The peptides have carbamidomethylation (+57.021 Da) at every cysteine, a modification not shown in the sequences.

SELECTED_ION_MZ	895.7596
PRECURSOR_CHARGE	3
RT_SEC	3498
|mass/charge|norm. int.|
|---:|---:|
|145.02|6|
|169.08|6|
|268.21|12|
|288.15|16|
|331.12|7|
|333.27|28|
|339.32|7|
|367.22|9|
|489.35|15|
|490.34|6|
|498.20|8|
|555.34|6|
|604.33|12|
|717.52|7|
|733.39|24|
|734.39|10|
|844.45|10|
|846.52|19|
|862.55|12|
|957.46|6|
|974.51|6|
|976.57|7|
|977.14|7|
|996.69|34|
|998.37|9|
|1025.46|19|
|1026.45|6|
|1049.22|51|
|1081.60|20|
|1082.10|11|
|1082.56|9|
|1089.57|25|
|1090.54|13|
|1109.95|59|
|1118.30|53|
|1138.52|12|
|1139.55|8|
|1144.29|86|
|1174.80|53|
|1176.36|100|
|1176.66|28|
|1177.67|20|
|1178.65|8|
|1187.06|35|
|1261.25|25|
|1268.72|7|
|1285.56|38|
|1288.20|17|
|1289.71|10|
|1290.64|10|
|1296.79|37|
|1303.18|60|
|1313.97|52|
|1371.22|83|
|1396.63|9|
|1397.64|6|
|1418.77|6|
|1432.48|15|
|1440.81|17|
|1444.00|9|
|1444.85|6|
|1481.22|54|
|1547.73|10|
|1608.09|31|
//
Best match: TADPLGGSYYLEELSDQIEDGVWK [99%]
Modified residues: none | Formula: C120H177N27O43 | Explained intensity: 29% | Residues the ladder does not order: T1-D3, P4-L5, G7-Y9, G21-V22, W23-K24
Marked peaks:
1176.66: y10
333.27: y2
1261.25: b23-H2O++
1089.57: y9
733.39: y6
1177.67: y10 M+1
846.52: y7
1025.46: b10
288.15: b3
489.35: y4
1090.54: y9 M+1
862.55: b9
1138.52: b11
604.33: y5
844.45: b9-H2O
1289.71: y11
1290.64: y11 M+1
1547.73: y13
734.39: y6 M+1
1396.63: b13
367.22: b4-H2O or y6++
1139.55: b11 M+1
498.20: b5
977.14: b18++
490.34: y4 M+1
1397.64: b13 M+1
974.51: y8
957.46: y8-NH3
555.34: b6
1026.45: b10 M+1
1418.77: y12

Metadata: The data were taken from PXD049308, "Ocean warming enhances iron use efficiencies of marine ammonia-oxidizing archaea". This one is from Nitrosopumilus maritimus SCM1. Recorded for this sample: strain: SCM1; material: whole cells; medium: trace metal clean medium with 1 mM ammonia. Digestion protease: trypsin. The instrument in this experiment was Orbitrap Fusion. Fragment masses are of low resolution, good to about 0.5 m/z.